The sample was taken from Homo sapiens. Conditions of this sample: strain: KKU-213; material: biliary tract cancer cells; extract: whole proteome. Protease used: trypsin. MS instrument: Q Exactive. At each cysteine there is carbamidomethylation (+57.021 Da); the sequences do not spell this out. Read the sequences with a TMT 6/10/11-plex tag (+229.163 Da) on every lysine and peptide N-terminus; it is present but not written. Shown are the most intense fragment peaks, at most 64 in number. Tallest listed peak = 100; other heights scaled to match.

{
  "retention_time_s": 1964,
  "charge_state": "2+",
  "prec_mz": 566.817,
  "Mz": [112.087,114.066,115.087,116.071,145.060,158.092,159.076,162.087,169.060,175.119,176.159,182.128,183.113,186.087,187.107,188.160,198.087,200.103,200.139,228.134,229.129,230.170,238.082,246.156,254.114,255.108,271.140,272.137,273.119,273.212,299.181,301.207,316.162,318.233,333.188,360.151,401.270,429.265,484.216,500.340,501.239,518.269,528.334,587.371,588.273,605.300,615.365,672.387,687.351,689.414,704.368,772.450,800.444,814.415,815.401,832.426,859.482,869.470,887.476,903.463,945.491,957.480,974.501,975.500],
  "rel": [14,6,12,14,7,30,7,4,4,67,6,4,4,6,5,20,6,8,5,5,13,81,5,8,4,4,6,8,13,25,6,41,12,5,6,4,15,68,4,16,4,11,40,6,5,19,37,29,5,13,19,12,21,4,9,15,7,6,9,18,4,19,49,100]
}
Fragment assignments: 175.119 [y1] | 246.156 [y2] | 333.188 [y3] | 518.269 [y5] | 605.300 [y6] | 704.368 [y7] | 832.426 [y8] | 301.207 [b1] | 429.265 [b2] | 528.334 [b3] | 615.365 [b4] | 672.387 [b5] | 800.444 [b6] | 887.476 [b7] | 158.092 [y1-NH3] | 229.129 [y2-NH3] | 316.162 [y3-NH3] | 501.239 [y5-NH3] | 588.273 [y6-NH3] | 814.415 [y8-H2O] | 815.401 [y8-NH3] | 869.470 [b7-H2O] | 273.212 [a1] | 401.270 [a2] | 500.340 [a3] | 587.371 [a4] | 772.450 [a6] | 859.482 [a7] | 145.060 [internal SG] | 159.076 [internal SA] | 186.087 [internal GQ] | 187.107 [internal VS] | 200.139 [internal QV-CO] | 228.134 [internal QV] | 255.108 [internal SGQ-H2O] | 273.119 [internal SGQ] | 360.151 [internal SGQS] | 112.087 [immonium R-NH3] | 230.170 [cleaved tag]
Sequence: AQVSGQSAR
Chance of being right: 99%
PTMs: only the fixed ones
Elemental formula: C43[13C]4H82N15[15N]O16
Calculated mass: 1131.6199 Da
Bond coverage: 8 of 8
Protein's organism: Homo sapiens